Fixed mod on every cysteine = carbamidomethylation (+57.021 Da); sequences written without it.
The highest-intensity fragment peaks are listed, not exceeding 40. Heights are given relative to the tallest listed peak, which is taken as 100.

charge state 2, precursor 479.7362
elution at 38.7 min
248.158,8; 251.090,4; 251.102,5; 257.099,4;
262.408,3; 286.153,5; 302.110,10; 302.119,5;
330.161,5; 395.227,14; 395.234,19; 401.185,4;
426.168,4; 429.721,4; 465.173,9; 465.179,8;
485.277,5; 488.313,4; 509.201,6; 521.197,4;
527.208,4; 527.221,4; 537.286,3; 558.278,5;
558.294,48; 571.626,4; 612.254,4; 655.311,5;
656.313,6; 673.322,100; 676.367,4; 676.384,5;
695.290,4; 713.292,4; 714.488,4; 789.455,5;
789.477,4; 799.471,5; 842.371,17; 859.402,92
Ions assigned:
  248.158 y(2)
  395.227 y(3)
  558.294 y(4)
  673.322 y(5)
  859.402 y(6)
  286.153 b(2)
  401.185 b(3)
  655.311 y(5)-H2O
  842.371 y(6)-NH3
  426.168 int. DYF
  465.179 int. WDY
Top hit: VWDYFTK
Confidence in the match: confident, 99%
Modifications: none; Formula: C48H63N9O12; Calculated monoisotopic mass: 957.4596 Da; Precursor mass error: -1.8 ppm; Backbone bonds with an ion: 5 of 6; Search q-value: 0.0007; Species: Chryseobacterium nematophagum

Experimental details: The sample was prepared from Chryseobacterium nematophagum. The sample: material: culture supernatant (secreted proteins); time: overnight culture; extract: TCA precipitation. The proteins had been digested by trypsin. Instrument | timsTOF HT.